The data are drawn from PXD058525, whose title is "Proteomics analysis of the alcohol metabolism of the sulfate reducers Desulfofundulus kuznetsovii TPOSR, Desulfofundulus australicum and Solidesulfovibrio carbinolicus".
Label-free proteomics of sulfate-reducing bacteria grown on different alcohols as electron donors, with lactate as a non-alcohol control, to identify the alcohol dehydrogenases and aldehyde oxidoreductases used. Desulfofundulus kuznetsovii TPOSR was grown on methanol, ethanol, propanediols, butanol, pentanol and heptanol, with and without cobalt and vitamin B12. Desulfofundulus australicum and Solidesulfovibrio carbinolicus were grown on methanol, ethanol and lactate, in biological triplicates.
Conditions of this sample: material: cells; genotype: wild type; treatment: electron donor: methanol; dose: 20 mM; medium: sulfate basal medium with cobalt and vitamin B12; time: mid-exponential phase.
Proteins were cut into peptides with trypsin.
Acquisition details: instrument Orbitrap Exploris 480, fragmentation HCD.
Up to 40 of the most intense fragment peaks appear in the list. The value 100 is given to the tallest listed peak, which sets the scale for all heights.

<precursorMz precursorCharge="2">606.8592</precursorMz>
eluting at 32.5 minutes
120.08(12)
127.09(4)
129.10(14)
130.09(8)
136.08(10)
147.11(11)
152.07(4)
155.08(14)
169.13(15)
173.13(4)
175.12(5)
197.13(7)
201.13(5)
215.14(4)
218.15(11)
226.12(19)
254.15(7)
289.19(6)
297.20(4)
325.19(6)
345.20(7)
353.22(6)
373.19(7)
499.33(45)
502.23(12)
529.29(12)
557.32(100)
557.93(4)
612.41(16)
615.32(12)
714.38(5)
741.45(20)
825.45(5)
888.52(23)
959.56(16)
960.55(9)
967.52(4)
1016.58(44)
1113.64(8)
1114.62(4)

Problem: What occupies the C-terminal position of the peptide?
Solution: Lysine, written K.

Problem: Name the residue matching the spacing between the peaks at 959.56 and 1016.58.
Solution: Measured gap 57.02 versus residue mass 57.02: a match to glycine (G).

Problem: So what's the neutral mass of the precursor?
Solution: Applying (m/z − 1.00728) × 2 yields 1211.704 Da.

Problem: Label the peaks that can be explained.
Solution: [(120.08, "immonium F"), (127.09, "int. PG-CO"), (129.10, "y1-H2O"), (130.09, "y1-NH3"), (147.11, "y1"), (155.08, "int. PG"), (169.13, "a2"), (197.13, "b2"), (201.13, "y2-NH3"), (218.15, "y2"), (226.12, "int. PGA"), (254.15, "b3"), (289.19, "y3"), (297.20, "a4"), (325.19, "b4"), (353.22, "int. PLAA"), (373.19, "int. PGAF"), (499.33, "y5"), (502.23, "int. PGAFE"), (557.32, "y11++"), (612.41, "y6"), (615.32, "int. PGAFEI"), (714.38, "b7"), (741.45, "y7"), (888.52, "y8"), (959.56, "y9"), (1016.58, "y10"), (1113.64, "y11")]

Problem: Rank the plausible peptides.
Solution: VPGAFEIPLAAK
Probability correct: 99%
Other candidates: nothing close

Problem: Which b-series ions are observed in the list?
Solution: b2, b3, b4 and b7.

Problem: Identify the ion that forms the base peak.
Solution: m/z 557.32 is identified as y11++, representing the last 11 residues (PGAFEIPLAAK), charge 2+.

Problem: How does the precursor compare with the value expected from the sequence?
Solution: Computed m/z 606.8530, giving +10.2 ppm error.

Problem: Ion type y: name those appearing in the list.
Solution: y1, y2, y3, y5, y6, y7, y8, y9, y10 and y11.